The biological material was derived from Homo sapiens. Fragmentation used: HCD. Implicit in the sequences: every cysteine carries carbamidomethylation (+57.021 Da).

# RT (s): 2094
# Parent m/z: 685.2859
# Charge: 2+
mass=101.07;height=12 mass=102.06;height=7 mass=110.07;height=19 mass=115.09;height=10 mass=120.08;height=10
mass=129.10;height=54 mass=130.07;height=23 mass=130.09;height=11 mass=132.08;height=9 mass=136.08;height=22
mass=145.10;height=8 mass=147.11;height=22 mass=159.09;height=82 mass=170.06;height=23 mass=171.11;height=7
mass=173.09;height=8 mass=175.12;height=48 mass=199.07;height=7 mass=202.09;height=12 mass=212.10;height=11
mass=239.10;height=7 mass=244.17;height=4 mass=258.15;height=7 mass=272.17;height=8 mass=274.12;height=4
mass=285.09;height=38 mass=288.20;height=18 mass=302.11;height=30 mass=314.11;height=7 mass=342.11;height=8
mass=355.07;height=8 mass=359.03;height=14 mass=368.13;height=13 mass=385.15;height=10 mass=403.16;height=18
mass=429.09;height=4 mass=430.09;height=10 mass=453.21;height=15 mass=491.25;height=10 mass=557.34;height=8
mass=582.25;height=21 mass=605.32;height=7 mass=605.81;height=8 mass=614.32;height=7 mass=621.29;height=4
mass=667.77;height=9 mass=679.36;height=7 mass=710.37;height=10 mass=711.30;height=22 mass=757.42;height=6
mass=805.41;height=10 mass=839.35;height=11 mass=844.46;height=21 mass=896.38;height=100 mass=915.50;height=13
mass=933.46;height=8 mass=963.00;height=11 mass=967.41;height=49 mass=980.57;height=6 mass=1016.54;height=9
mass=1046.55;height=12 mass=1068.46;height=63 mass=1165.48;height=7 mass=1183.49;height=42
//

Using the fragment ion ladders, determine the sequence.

Precursor (2+) at m/z 685.2859: neutral mass 1368.557 Da.

In the y series, reading runs from the C-terminus and begins at water plus a proton (19.018):
y1 175.12: +156.10 = R
y3 453.21: +278.09 = a gap, perhaps D + Y, or F + M, or M + M(+15.99)
y4 582.25: +129.04 = E
y5 711.30: +129.05 = E
y6 839.35: +128.05 = Q
y7 896.38: +57.03 = G
y8 967.41: +71.03 = A
y9 1068.46: +101.05 = T
y10 1183.49: +115.03 = D
Subtracting the last y ion from MH+: 186.07 = W

b-ion series, N-terminus onward, starting at 1.007 (a proton):
b2 302.11: +301.10 = a gap, perhaps D + W
b3 403.16: +101.05 = T

These steps get as far as WDTAGQEE<gap 278.09>R, leaving the gaps open.

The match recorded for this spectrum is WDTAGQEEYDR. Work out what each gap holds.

278.09: YD, 278.090 by calculation
Calculated mass 1368.558 Da; observed 1368.557 Da.

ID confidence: 0.99
Interpreted peaks: 175.12: y1; 453.21: y3; 582.25: y4; 711.30: y5; 839.35: y6; 896.38: y7; 967.41: y8; 1068.46: y9; 1183.49: y10; 302.11: b2; 403.16: b3; 1165.48: y10-H2O; 385.15: b3-H2O; 274.12: a2; 145.10: int. TA-CO; 173.09: int. TA; 101.07: imm. Q; 102.06: imm. E; 136.08: imm. Y; 159.09: imm. W